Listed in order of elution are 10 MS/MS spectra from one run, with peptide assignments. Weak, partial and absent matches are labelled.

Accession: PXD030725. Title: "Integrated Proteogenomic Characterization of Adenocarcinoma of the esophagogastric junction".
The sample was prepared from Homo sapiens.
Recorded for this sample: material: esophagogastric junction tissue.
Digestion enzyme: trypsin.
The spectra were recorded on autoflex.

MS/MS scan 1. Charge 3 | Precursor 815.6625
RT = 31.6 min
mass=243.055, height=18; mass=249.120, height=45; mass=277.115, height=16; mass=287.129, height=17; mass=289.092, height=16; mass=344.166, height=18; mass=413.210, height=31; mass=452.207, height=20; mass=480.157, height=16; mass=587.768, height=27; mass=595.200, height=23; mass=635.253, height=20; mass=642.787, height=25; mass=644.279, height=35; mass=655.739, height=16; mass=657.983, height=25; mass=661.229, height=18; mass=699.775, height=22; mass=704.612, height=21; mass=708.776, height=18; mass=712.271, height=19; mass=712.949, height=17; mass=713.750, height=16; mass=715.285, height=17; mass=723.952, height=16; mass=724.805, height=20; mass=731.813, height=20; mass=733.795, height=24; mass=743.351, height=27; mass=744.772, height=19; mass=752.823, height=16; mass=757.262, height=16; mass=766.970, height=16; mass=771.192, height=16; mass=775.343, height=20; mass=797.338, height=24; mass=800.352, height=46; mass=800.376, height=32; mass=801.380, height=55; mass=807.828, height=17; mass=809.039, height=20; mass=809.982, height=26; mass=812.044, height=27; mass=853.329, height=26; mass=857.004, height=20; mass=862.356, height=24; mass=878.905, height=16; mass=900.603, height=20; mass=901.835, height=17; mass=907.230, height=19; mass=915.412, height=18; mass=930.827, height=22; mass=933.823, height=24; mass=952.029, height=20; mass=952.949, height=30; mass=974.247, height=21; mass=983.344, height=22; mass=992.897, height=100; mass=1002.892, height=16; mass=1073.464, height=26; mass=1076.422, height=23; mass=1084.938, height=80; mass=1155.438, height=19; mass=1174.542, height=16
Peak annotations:
413.210  y3 +EHK
644.279  y5 +C[Carbamidomethyl]A
743.351  y6 +V
800.376  y7 +G
1174.542  y10 +TC[Carbamidomethyl]L
587.768  y10^2
731.813  y12^2 +C[Carbamidomethyl]Q
797.338  y13^2 +M
1084.938  y18^2
277.115  b2 +FQ[Deamidated]
983.344  b8
642.787  y11-18^2
853.329  y14-17^2
1076.422  y18-17^2
249.120  a2
809.982  precursor-17^3
Peptide call: FQ[Deamidated]GQTC[Carbamidomethyl]EMC[Carbamidomethyl]QTC[Carbamidomethyl]LGVC[Carbamidomethyl]AEHK (low); else FQGQTC[Carbamidomethyl]EMC[Carbamidomethyl]QTC[Carbamidomethyl]LGVC[Carbamidomethyl]AEHK with an M+1 precursor (very low)
The 1 Da shift has two readings: isotope or deamidation.
Precursor neutral mass: 2443.966 Da

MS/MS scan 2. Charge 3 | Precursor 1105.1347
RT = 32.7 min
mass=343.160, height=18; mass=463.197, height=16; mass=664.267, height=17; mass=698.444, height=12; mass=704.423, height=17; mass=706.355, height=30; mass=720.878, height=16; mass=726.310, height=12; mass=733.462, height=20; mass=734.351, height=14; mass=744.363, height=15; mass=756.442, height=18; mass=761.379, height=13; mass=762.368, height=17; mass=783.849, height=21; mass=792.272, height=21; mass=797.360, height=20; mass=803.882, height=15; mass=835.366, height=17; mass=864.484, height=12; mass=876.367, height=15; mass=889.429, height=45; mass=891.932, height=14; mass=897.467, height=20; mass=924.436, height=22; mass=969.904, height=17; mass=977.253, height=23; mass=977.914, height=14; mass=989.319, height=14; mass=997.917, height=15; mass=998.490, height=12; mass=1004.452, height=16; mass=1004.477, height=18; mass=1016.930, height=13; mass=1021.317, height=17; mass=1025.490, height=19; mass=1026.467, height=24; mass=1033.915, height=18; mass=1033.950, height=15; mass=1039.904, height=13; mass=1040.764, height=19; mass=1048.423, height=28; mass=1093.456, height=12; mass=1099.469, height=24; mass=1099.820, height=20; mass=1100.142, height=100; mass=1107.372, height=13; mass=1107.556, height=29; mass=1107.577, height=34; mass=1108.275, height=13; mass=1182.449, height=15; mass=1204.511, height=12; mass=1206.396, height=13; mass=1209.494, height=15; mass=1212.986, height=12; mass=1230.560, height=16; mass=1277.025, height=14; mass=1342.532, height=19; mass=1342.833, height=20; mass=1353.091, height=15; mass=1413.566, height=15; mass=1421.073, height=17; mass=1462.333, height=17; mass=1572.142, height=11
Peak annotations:
761.379  y7
889.429  y9 +GA
1004.477  y10 +N[Deamidated]
1209.494  y22^2
726.310  b7
1025.490  b10 +VAE
1212.986  b22^2
1277.025  b24^2 +GA
744.363  y7-17
1099.469  precursor-17^3
Peptide call: TAMSTPHVAEPAENEQDEQDEN[Deamidated]GAEASADLR (low)
Precursor neutral mass: 3312.382 Da

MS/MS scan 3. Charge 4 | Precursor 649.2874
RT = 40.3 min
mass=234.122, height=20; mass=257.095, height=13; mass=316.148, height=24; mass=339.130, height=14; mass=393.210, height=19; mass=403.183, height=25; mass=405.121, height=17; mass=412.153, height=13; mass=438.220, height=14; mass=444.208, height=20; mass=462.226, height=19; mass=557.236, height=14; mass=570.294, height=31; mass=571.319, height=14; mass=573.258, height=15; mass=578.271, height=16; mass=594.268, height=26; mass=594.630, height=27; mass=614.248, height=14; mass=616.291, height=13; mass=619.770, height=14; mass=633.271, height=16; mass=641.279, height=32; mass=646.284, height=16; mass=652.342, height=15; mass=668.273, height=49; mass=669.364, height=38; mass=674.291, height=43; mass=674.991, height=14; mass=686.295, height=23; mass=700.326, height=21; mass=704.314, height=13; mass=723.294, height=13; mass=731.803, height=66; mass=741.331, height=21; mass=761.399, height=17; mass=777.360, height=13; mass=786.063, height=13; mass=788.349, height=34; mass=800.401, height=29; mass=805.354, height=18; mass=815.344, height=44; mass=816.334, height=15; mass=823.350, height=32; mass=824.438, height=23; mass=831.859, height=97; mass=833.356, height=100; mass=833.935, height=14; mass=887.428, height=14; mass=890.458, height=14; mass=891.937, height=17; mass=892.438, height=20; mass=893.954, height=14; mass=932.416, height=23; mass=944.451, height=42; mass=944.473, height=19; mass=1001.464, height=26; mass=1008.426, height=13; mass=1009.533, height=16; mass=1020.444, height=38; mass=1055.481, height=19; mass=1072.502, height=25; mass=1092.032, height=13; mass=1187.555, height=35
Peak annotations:
570.294  y5
669.364  y6 +V
800.401  y7 +M
887.428  y8 +S
944.451  y9 +G
1072.502  y10 +Q
1187.555  y11 +D
594.268  y11^2
674.291  y12^2 +C[Carbamidomethyl]
731.803  y13^2 +D
788.349  y14^2 +L
831.859  y15^2 +S
1055.481  y19^2
686.295  b6
833.356  b7 +F
932.416  b8 +V
704.314  b12^2
652.342  y6-17
723.294  y13-17^2
823.350  y15-17^2
668.273  b6-18
815.344  b7-18
816.334  b7-17
1001.464  b9-18
805.354  a7
316.148  int(SLD)
Peptide call: EAFHSNFVSLDC[Carbamidomethyl]DQGSMVTQHGK (high)
Formula: C109H164N32O38S2
Precursor mass error: -4.7 ppm
Protein: LIM domain-binding protein 1 (LDB1, Q86U70)
Precursor neutral mass: 2593.120 Da

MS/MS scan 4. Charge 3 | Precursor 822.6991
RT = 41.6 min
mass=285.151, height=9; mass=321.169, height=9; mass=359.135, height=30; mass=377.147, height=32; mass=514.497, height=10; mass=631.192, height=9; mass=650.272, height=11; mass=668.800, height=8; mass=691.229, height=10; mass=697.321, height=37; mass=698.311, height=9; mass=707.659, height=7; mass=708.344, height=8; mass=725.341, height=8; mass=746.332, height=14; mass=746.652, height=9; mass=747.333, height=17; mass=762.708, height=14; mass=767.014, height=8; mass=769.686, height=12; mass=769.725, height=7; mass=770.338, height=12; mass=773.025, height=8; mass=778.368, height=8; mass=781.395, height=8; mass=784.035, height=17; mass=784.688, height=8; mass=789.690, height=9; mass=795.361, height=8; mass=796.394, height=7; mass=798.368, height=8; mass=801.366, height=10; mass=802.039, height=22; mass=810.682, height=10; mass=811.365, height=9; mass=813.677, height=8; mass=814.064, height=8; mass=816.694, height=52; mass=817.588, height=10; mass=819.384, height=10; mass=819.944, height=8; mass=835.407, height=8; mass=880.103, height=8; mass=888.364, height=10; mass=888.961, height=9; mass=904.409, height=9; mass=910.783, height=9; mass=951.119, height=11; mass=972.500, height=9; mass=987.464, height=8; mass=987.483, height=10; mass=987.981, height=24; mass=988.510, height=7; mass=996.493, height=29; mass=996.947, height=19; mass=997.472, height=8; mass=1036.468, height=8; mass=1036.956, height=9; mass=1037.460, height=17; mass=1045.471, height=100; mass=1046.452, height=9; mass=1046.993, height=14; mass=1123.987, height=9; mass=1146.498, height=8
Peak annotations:
321.169  y5^2
668.800  y11^2
996.947  y17^2
1045.471  y18^2 +P
746.332  y19^3 +M[Oxidation]
377.147  b4
888.364  b9
1146.498  b21^2
996.493  y18-98^2
1036.468  y18-18^2
1036.956  y18-17^2
359.135  b4-18
801.366  precursor-64^3
816.694  precursor-18^3
1037.460  y18-17^2 M+1
Peptide call: GTAM[Oxidation]PGEEVLES[Phospho]SQEALHVTER (very low); else GTAM[Oxidation]PGEEVLESS[Phospho]QEALHVTER (very low)
Localization is not certain.
Precursor neutral mass: 2465.075 Da

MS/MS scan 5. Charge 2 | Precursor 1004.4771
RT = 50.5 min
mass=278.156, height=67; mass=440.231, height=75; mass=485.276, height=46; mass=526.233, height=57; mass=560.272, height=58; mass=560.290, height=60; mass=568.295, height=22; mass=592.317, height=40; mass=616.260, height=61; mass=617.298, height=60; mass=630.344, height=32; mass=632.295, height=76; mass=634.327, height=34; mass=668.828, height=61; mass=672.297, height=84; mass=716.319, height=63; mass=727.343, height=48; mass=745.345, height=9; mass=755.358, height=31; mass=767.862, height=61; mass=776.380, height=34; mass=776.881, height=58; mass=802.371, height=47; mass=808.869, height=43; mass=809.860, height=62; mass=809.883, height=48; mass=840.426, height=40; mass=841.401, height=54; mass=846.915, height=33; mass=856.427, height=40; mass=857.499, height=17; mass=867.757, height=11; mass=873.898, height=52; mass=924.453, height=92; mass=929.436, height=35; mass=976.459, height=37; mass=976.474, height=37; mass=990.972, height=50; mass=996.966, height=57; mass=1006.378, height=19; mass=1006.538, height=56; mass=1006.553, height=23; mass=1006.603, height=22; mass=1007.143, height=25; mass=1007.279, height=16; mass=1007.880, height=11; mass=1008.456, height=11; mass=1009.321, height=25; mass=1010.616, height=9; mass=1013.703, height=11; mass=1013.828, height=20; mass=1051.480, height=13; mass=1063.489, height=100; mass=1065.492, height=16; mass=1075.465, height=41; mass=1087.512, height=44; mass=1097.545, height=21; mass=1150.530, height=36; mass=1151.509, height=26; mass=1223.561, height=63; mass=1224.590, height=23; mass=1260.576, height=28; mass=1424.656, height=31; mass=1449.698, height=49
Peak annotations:
440.231  y3 +HQR
568.295  y4 +Q
976.459  y8
1063.489  y9 +S
1150.530  y10 +S
846.915  y15^2
560.272  b5
617.298  b6 +G
745.345  b7 +Q
727.343  b7-18
840.426  b8-18
841.401  b8-17
Peptide call: SIDLMGQLSSTYSGQHQR (high)
Formula: C83H134N26O30S
Precursor mass error: -4.2 ppm
Protein: Integrator complex subunit 5 (INTS5, Q6P9B9)
Precursor neutral mass: 2006.940 Da

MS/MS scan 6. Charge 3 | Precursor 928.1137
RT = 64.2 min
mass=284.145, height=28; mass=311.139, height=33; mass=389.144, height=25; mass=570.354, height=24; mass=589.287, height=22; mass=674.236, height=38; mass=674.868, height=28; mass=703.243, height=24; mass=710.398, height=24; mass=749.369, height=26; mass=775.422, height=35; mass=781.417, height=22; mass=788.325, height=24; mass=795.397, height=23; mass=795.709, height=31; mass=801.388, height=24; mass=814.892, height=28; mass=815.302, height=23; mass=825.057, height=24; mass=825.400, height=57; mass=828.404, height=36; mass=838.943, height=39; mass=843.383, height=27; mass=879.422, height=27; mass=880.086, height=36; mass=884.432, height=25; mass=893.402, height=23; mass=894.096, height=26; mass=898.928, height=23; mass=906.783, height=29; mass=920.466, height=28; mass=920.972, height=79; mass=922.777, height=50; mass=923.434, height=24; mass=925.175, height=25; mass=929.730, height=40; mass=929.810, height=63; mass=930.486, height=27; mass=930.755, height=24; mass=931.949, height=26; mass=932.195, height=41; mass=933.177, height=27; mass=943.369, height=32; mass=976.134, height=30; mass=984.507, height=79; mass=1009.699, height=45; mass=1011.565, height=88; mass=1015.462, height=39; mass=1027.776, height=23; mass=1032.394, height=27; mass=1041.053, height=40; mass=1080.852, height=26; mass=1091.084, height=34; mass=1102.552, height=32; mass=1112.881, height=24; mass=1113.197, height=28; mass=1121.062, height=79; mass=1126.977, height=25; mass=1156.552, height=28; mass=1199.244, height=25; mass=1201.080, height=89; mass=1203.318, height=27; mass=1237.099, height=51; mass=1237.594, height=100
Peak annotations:
1011.565  y9
674.868  y12^2 +LSH
710.398  y13^2 +A
838.943  y15^2 +QE
920.466  y16^2 +Y
984.507  y17^2 +Q
1041.053  y18^2 +L
1121.062  y19^2 +C[Carbamidomethyl]
1201.080  y20^2 +C[Carbamidomethyl]
311.139  b2 +FY
943.369  b7
Peptide call: FYAC[Carbamidomethyl]C[Carbamidomethyl]LQYQEALSHPLALHLNPH (fairly high)
Formula: C126H184N34O34S2
Precursor mass error: +1.3 ppm
Protein: Nuclear pore complex protein Nup160 (NUP160, Q12769)
Precursor neutral mass: 2781.319 Da

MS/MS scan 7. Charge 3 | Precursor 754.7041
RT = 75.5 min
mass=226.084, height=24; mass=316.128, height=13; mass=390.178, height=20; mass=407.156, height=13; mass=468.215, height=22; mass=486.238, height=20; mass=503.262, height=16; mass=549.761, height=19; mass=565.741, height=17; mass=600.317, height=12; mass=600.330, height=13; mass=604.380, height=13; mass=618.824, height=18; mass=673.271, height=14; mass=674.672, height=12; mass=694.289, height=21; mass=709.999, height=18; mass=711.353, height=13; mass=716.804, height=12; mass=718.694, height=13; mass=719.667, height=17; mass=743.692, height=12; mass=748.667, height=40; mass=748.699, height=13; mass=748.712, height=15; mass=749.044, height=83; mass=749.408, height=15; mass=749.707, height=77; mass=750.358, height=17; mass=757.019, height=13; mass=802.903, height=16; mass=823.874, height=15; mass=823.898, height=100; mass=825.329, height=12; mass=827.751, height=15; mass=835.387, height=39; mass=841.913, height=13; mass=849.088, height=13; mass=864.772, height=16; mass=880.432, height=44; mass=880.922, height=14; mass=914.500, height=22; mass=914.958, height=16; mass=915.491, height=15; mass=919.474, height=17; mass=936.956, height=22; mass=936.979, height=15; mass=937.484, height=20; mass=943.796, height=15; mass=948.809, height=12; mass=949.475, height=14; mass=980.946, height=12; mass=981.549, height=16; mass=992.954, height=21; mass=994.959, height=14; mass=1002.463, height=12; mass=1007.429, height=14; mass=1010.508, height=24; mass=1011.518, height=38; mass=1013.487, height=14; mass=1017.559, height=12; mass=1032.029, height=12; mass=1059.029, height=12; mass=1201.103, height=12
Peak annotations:
914.500  y8
750.358  y13^2
823.898  y14^2 +F
880.432  y15^2 +L
936.979  y16^2 +L
1010.508  y17^2 +F
390.178  b3 +QNF
503.262  b4 +L
618.824  y11-17^2
1059.029  y18-17^2
226.084  b2-17
486.238  b4-17
992.954  b17-18^2
748.712  precursor-18^3
749.044  precursor-17^3
937.484  y16^2 M+1
Peptide call: QNFLLFDMTTHPLTNN[Deamidated]NIK (very low); else QNFLLFDMTTHPLTN[Deamidated]NNIK (very low); else QNFLLFDMTTHPLTNNN[Deamidated]IK (very low)
Localization is not certain.
Precursor neutral mass: 2261.090 Da

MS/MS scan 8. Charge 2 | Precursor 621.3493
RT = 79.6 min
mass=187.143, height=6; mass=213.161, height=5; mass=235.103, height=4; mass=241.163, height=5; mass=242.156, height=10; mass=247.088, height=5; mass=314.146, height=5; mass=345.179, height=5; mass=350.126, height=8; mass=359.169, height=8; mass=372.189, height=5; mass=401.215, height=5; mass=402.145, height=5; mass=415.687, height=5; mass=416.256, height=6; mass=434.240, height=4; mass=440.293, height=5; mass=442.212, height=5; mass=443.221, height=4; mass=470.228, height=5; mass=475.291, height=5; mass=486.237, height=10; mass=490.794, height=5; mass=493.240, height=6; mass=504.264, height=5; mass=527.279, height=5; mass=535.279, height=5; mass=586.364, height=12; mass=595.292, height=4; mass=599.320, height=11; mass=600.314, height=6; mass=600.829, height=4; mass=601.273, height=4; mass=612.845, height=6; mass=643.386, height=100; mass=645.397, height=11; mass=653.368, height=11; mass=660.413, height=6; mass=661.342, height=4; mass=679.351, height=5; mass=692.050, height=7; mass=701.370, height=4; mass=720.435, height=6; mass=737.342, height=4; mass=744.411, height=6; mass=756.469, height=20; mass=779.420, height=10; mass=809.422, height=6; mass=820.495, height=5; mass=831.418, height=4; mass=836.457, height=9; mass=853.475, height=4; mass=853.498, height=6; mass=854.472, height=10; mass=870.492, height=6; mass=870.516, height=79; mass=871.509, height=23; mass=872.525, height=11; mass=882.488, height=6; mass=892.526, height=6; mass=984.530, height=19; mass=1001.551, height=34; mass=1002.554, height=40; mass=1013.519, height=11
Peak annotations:
416.256  y4
586.364  y6 +GL
643.386  y7 +G
756.469  y8 +L
870.516  y9 +N
1001.551  y10 +M
372.189  b3 +[Delta:H(2)C(2)]-TLM
486.237  b4 +N
599.320  b5 +L
984.530  y10-17
809.422  b8-17
213.161  a2
612.845  precursor-17^2
1002.554  y10 M+1
Peptide call: [Delta:H(2)C(2)]-TLMNLGGLAVAR (fairly high)
Precursor mass error: -9.8 ppm
Protein: Transgelin-2 (TAGLN2, P37802)
Precursor neutral mass: 1240.684 Da

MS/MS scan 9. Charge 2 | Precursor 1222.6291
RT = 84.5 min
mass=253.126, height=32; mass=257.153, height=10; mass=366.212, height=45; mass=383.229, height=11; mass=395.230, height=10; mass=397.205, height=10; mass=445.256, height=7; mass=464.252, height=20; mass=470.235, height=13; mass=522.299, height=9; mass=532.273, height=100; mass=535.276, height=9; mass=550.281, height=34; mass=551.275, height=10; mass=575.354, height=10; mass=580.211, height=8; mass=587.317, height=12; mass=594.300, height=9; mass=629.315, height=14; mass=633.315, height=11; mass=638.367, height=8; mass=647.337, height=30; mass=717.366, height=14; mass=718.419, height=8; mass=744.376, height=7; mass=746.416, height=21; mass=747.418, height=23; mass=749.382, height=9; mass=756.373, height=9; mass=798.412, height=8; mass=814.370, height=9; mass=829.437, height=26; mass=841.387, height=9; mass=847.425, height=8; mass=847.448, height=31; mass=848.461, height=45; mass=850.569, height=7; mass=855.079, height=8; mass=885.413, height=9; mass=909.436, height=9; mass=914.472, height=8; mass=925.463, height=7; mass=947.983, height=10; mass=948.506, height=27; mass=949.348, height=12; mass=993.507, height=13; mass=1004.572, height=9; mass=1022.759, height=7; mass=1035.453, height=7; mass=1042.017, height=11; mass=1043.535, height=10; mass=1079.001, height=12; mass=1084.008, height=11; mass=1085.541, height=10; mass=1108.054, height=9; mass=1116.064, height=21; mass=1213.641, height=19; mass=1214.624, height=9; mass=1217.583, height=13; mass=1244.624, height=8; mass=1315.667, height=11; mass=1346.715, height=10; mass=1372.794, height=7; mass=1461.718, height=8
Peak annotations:
253.126  y2 +PH
366.212  y3 +I
947.983  y17^2
1042.017  y19^2 +TS
550.281  b5
647.337  b6 +P
746.416  b7 +V
847.448  b8 +T
1315.667  b12
532.273  b5-18
629.315  b6-18
829.437  b8-18
1213.641  precursor-18^2
Peptide call: TIFTSPVTPEELLYTDATVIPH (medium)
Precursor neutral mass: 2443.244 Da

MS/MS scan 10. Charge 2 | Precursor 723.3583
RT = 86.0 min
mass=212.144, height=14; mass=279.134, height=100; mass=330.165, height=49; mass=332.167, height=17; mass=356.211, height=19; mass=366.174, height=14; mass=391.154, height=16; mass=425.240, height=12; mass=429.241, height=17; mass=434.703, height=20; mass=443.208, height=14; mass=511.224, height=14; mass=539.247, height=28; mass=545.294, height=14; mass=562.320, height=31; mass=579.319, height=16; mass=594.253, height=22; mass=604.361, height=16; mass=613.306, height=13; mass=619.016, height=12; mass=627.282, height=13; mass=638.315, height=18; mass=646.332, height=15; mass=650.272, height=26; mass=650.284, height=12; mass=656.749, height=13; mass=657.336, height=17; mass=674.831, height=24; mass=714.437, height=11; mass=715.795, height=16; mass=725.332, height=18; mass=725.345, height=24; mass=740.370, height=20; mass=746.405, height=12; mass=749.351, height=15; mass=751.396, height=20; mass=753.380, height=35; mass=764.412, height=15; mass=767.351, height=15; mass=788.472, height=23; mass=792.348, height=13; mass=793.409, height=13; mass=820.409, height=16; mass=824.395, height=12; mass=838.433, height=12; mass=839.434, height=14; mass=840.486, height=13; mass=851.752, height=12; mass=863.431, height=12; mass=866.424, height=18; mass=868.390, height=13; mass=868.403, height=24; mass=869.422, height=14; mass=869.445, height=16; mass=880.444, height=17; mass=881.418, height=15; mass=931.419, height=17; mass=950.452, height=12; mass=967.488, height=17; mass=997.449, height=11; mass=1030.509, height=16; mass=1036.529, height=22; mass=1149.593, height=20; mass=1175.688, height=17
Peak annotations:
279.134  y2 +PY
330.165  b3 +TVE
753.380  b6 +LFY
868.403  b7 +D
967.488  b8 +V
425.240  b4-18
1149.593  b10-18
539.247  int(LFYD)
Peptide call: TVELFYDVLSPY (medium)
Precursor neutral mass: 1444.702 Da